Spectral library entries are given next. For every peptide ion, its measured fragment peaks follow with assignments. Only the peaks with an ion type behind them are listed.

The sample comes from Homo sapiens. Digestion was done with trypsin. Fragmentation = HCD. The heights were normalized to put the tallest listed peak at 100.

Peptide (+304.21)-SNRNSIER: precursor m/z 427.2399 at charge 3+
```
871.437   6 y7-NH3
618.319   20 y5
601.293   7 y5-NH3
600.308   9 y5-H2O
553.301   10 b7²⁺
506.288   7 b2
504.276   16 y4
432.236   6 b5²⁺
417.245   10 y3
392.245   12 b1
331.699   5 b3²⁺
305.213   23 cleaved tag
304.161   14 y2
287.134   10 y2-NH3
175.119   100 y1
158.092   21 y1-NH3
157.108   5 y1-H2O
```
Certainty: very high, 99%

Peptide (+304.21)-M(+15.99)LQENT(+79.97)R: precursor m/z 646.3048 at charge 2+
```
936.476   4 b5
872.478   6 b5-CH4SO
822.434   4 b4
758.435   10 b4-CH4SO
742.383   6 y6-H3PO4
693.391   3 b3
629.393   8 b3-CH4SO
629.299   3 y5-H3PO4
614.305   24 precursor-CH4SO²⁺
597.316   100 precursor-H3PO4²⁺
501.335   6 b2-CH4SO
452.249   7 b1
372.199   14 y3-H3PO4
305.213   7 cleaved tag
258.156   11 y2-H3PO4
175.119   24 y1
158.092   6 y1-NH3
```
Certainty: very high, 99%

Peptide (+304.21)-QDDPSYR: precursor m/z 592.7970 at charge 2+
```
847.409   3 b5
829.399   1 b5-H2O
663.325   36 b3
637.292   6 y5
548.298   7 b2
522.265   100 y4
505.239   10 y4-NH3
504.255   4 y4-H2O
433.272   2 b1
408.187   3 y3-NH3
338.182   2 y2
321.155   6 y2-NH3
251.102   2 int. SY
223.107   4 int. SY-CO
185.092   4 int. PS
175.119   14 y1
167.081   2 int. PS-H2O
158.092   5 y1-NH3
157.097   3 int. PS-CO
136.075   10 imm Y
```
Certainty: very high, 99%

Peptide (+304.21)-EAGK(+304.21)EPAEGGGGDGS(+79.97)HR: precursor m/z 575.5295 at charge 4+
```
1078.464   4 y12-H3PO4
981.412   6 y11-H3PO4
910.374   15 y10-H3PO4
879.309   7 y9
781.331   35 y9-H3PO4
724.310   13 y8-H3PO4
710.898   9 b8²⁺
667.289   11 y7-H3PO4
646.378   23 b7²⁺
610.267   9 y6-H3PO4
562.333   100 b5²⁺
553.327   8 b5-H2O²⁺
553.246   7 y5-H3PO4
539.735   6 y12-H3PO4²⁺
505.293   11 b2
497.811   43 b4²⁺
488.806   7 b4-H2O²⁺
438.220   24 y4-H3PO4
434.256   14 b1
391.170   7 y9-H3PO4²⁺
362.660   6 y8-H3PO4²⁺
334.149   8 y7-H3PO4²⁺
312.177   7 y2
305.638   5 y6-H3PO4²⁺
305.213   18 cleaved tag
298.139   8 int. EPA
277.127   5 y5-H3PO4²⁺
175.119   19 y1
169.097   12 int. PA
141.102   11 int. PA-CO
```
Certainty: very high, 99%